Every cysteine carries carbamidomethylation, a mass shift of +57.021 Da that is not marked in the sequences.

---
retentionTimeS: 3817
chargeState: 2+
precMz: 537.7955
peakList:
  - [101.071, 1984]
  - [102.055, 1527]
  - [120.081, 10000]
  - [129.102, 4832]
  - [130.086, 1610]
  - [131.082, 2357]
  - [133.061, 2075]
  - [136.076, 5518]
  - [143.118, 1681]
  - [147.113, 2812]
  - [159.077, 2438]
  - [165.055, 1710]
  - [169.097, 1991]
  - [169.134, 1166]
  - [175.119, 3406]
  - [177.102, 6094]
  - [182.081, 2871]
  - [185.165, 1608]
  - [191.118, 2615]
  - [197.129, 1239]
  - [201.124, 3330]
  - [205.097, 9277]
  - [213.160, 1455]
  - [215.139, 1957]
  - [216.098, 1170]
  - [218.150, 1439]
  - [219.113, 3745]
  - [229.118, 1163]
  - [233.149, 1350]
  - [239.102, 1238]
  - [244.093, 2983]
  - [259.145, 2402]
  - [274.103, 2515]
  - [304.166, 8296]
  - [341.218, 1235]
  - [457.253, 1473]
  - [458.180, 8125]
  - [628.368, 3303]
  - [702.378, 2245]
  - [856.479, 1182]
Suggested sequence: FAVEPVVDAK
Conf.: probable
Mods: none
Molecular formula: C50H79N11O15
Calculated monoisotopic mass: 1073.5757 Da
Precursor error: +0.7 ppm
Explained intensity: 30%
Bonds covered: 4 of 9
Protein: SAP domain-containing protein (D9Q98_005009, A0A9D4TPL9)
Neutral mass: 1073.576 Da
Order not shown by the fragments: F1-A2, V3-E4, P5-D8
Peak labels:
ion	m/z
imm(F)	120.081
y(1)-H2O	129.102
b(2)	219.113
y(2)-NH3	201.124
y(6)	628.368
y(1)	147.113
a(2)	191.118
y(1)-NH3	130.086
imm(E)	102.055
y(2)	218.150
y(8)	856.479

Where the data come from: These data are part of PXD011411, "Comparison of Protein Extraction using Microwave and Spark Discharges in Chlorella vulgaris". The sample was taken from Chlorella vulgaris. Recorded for this sample: material: whole cells; treatment: spark discharge; extract: pellet; time: directly processed. Proteolysis was carried out with trypsin. Fragmentation: HCD; instrument: Q Exactive.